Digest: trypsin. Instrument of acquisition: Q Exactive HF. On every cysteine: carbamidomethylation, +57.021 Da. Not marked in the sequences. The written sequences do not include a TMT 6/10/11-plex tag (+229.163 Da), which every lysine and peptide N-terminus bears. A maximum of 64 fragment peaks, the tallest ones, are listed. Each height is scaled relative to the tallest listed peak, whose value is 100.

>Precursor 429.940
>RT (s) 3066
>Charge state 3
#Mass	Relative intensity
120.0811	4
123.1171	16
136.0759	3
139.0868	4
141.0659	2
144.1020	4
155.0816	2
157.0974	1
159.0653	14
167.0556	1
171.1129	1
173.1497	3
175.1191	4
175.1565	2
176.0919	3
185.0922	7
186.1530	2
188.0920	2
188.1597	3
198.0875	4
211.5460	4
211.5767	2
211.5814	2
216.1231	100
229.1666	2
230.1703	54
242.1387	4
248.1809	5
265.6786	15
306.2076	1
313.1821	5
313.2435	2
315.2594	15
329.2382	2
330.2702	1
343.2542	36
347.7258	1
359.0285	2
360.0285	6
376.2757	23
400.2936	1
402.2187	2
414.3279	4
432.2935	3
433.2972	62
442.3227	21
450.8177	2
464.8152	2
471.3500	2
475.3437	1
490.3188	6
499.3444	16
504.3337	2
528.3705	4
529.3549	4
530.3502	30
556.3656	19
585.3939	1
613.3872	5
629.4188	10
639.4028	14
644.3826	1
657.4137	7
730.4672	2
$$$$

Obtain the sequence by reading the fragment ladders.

Precursor: m/z 429.940; charge: 3+; neutral mass: 1286.798 Da.

y-ion ladder, read starting at the C-terminus, from H2O plus a proton (19.018):
y1 376.2757: +357.2579 = K(+229.16)
y2 433.2972: +57.0215 = G
y3 530.3502: +97.0530 = P
Subtracting the last y ion from MH+: 757.46 = a gap, not read here

b ladder from the N-terminus, baseline proton = 1.007:
b1 343.2542: +342.2469 = L/I with the terminal +229.16
b2 442.3227: +99.0685 = V
b3 499.3444: +57.0217 = G
b4 556.3656: +57.0212 = G
b5 657.4137: +101.0481 = T

Between the cleavages of b 657.4137 and y 530.3502, by the precursor mass: 101.05 = T

The matching sequence is LVGGTTPGK, which has a calculated mass of 1286.796 Da. The mass differences alone cannot distinguish L from I.

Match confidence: 99%
Explained peaks: 155.0816: int(PG) | 157.0974: int(VG) | 230.1703: intact tag | 265.6786: y3^2+ | 315.2594: a1 | 343.2542: b1 | 376.2757: y1 | 414.3279: a2 | 433.2972: y2 | 442.3227: b2 | 471.3500: a3 | 499.3444: b3 | 528.3705: a4 | 530.3502: y3 | 556.3656: b4 | 613.3872: y4-H2O | 629.4188: a5 | 639.4028: b5-H2O | 657.4137: b5